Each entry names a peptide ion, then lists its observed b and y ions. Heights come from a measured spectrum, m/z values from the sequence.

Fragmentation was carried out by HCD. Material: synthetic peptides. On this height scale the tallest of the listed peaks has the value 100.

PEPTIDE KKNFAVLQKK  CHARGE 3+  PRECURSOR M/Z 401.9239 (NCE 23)
129.102 (47) [b2 2+] 147.113 (20) [y1] 258.679 (18) [y4 2+] 275.208 (16) [y2] 295.176 (32) [b5 2+]
308.213 (20) [y5 2+] 344.711 (22) [b6 2+] 403.266 (27) [y3] 474.287 (16) [y8 2+] 516.350 (100) [y4]
538.335 (52) [y9 2+] 589.346 (26) [b5] 615.419 (74) [y5] 686.456 (10) [y6] 688.414 (12) [b6]

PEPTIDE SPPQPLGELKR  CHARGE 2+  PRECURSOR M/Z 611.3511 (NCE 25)
175.119 (9) [y1] 185.092 (49) [b2] 282.145 (6) [b3] 303.214 (1) [y2] 406.753 (4) [y7 2+]
410.203 (34) [b4] 416.298 (2) [y3] 507.256 (1) [b5] 519.309 (81) [y9 2+] 545.341 (1) [y4]
567.835 (70) [y10 2+] 620.340 (3) [b6] 715.446 (3) [y6] 806.404 (1) [b8] 812.499 (86) [y7]
919.488 (1) [b9] 940.557 (13) [y8] 1037.610 (100) [y9] 1047.583 (3) [b10]

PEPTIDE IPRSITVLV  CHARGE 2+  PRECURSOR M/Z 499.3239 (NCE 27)
118.086 (11) [y1] 231.170 (29) [y2] 330.239 (1) [y3] 334.708 (2) [b6 2+] 384.242 (13) [b7 2+]
440.784 (6) [b8 2+] 454.277 (1) [b4] 567.361 (3) [b5] 668.409 (13) [b6] 767.477 (100) [b7]
787.504 (1) [y7] 880.561 (30) [b8] 884.556 (3) [y8]

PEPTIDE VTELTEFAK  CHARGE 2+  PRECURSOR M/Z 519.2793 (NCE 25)
147.113 (23) [y1] 201.123 (81) [b2] 330.166 (9) [b3] 365.218 (9) [y3] 443.250 (8) [b4]
469.745 (24) [y8 2+] 595.309 (44) [y5] 673.340 (22) [b6] 708.393 (47) [y6] 837.435 (100) [y7]
938.483 (44) [y8]

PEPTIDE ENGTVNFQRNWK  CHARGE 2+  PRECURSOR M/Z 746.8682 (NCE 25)
147.113 (37) [y1] 244.093 (16) [b2] 301.114 (6) [b3] 333.192 (34) [y2] 402.162 (21) [b4]
447.235 (18) [y3] 496.757 (12) [y7 2+] 501.230 (8) [b5] 546.291 (16) [y8 2+] 580.776 (10) [b10 2+]
596.815 (19) [y9 2+] 603.336 (31) [y4] 615.273 (7) [b6] 625.325 (89) [y10 2+] 673.815 (17) [b11 2+]
682.347 (92) [y11 2+] 731.395 (37) [y5] 878.463 (33) [y6] 992.506 (100) [y7] 1046.501 (14) [b9]
1091.574 (36) [y8] 1160.544 (27) [b10] 1192.622 (7) [y9] 1249.644 (19) [y10] 1346.624 (29) [b11]

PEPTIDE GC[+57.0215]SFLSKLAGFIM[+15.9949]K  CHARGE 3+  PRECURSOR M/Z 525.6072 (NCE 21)
147.113 (1) [y1] 218.059 (19) [b2] 277.654 (1) [y4 2+] 294.148 (1) [y2] 305.091 (3) [b3]
306.165 (1) [y5 2+] 341.683 (3) [y6 2+] 390.689 (2) [b7 2+] 398.225 (1) [y7 2+] 407.232 (2) [y3]
452.160 (1) [b4] 462.273 (2) [y8 2+] 482.750 (5) [b9 2+] 505.789 (7) [y9 2+] 554.301 (2) [y4]
562.331 (12) [y10 2+] 565.244 (2) [b5] 584.795 (1) [b11 2+] 611.322 (18) [y5] 635.865 (21) [y11 2+]
652.276 (1) [b6] 679.381 (100) [y12 2+] 682.359 (11) [y6] 714.854 (1) [b13 2+] 780.371 (3) [b7]
795.443 (3) [y7] 893.455 (3) [b8] 964.492 (1) [b9] 1010.570 (1) [y9]

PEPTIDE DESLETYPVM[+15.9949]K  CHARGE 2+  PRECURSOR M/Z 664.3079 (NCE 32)
147.113 (7) [y1] 245.077 (57) [b2] 294.148 (25) [y2] 327.170 (1) [y5 2+] 332.109 (39) [b3]
393.217 (4) [y3] 445.193 (4) [b4] 490.269 (100) [y4] 574.235 (2) [b5] 653.333 (25) [y5]
675.283 (1) [b6] 754.380 (29) [y6] 838.346 (1) [b7] 883.423 (36) [y7] 996.507 (10) [y8]
1083.539 (14) [y9]

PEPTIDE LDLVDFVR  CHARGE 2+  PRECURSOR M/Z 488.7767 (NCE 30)
175.119 (17) [y1] 229.118 (74) [b2] 342.202 (26) [b3] 421.256 (33) [y3] 536.283 (100) [y4]
635.351 (87) [y5] 748.435 (77) [y6] 863.462 (83) [y7]

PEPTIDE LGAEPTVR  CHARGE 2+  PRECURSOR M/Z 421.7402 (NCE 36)
171.113 (46) [b2] 175.119 (22) [y1] 236.648 (9) [y4 2+] 242.150 (12) [b3] 274.187 (5) [y2]
371.193 (1) [b4] 375.235 (7) [y3] 472.288 (100) [y4] 601.330 (12) [y5] 672.367 (21) [y6]
729.389 (76) [y7]

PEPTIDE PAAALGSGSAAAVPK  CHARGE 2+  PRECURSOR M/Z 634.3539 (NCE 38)
147.113 (17) [y1] 169.097 (68) [b2] 240.134 (100) [b3] 244.166 (99) [y2] 311.171 (72) [b4]
322.192 (1) [y7 2+] 343.234 (10) [y3] 414.271 (5) [y4] 424.255 (10) [b5] 479.272 (1) [y11 2+]
481.277 (2) [b6] 485.308 (3) [y5] 550.309 (1) [y13 2+] 568.309 (2) [b7] 625.330 (2) [b8]
643.377 (1) [y7] 700.399 (3) [y8] 712.362 (2) [b9] 783.400 (4) [b10] 787.431 (3) [y9]
844.452 (12) [y10] 854.437 (4) [b11] 925.474 (3) [b12] 957.536 (5) [y11] 1024.542 (1) [b13]
1028.573 (2) [y12] 1099.611 (2) [y13] 1170.648 (2) [y14]

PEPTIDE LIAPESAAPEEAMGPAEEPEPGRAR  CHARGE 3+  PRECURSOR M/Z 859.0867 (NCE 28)
175.119 (8) [y1] 227.175 (92) [b2] 278.669 (5) [y5 2+] 298.213 (26) [b3] 391.717 (5) [y7 2+]
556.331 (13) [y5] 633.315 (8) [y12 2+] 734.354 (8) [y14 2+] 782.427 (6) [y7] 863.397 (5) [y16 2+]
911.923 (100) [y17 2+] 947.442 (38) [y18 2+] 982.960 (23) [y19 2+] 1026.476 (40) [y20 2+] 1090.997 (12) [y21 2+]
1139.524 (55) [y22 2+]